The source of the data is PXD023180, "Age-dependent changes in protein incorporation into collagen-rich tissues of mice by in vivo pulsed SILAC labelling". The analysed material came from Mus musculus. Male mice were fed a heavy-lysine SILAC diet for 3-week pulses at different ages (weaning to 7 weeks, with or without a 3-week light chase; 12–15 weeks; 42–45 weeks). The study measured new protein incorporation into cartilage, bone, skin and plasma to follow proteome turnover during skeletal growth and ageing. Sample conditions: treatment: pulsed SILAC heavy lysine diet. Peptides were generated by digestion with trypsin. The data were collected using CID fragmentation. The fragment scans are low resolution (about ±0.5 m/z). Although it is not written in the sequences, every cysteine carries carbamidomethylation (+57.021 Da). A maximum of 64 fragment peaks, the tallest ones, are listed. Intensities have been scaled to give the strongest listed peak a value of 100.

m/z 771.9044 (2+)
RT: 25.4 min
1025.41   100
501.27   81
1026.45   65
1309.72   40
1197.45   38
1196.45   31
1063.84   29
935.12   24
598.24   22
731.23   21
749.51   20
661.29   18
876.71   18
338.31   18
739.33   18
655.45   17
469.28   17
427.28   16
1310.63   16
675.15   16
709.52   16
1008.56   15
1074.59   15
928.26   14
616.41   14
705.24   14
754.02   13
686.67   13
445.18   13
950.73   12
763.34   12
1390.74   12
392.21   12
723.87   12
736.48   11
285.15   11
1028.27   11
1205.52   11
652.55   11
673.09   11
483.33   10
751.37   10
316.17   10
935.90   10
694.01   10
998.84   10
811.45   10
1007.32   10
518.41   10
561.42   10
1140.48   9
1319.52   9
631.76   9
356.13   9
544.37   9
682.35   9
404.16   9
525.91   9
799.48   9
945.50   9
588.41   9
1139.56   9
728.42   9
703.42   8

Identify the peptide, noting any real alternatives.
#1 K[Label:13C(6)]VLGNPSNEEMNAK[Label:13C(6)]	secure

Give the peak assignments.
m/z 1025.41: y9
m/z 501.27: b5-NH3
m/z 1026.45: y9 M+1
m/z 1309.72: y12
m/z 1196.45: y11
m/z 598.24: y5
m/z 338.31: y3
m/z 655.45: y12(2+)
m/z 469.28: y4
m/z 1310.63: y12 M+1
m/z 1074.59: b10
m/z 928.26: y8
m/z 1390.74: b13
m/z 1205.52: b11
m/z 518.41: b5
m/z 1319.52: b12
m/z 404.16: b4
m/z 799.48: b8-NH3
m/z 945.50: b9
m/z 1139.56: y10

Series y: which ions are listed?
y3, y4, y5, y8, y9, y10, y11 and y12.

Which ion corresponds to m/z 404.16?
m/z: 404.16 | Ion: b4 | Description: the first 4 residues (KVLG), charge 1+

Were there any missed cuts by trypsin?
No site was missed.

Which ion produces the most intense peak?
The ion y9 gives the peak at m/z 1025.41; it corresponds to the last 9 residues (PSNEEMNAK), charge 1+.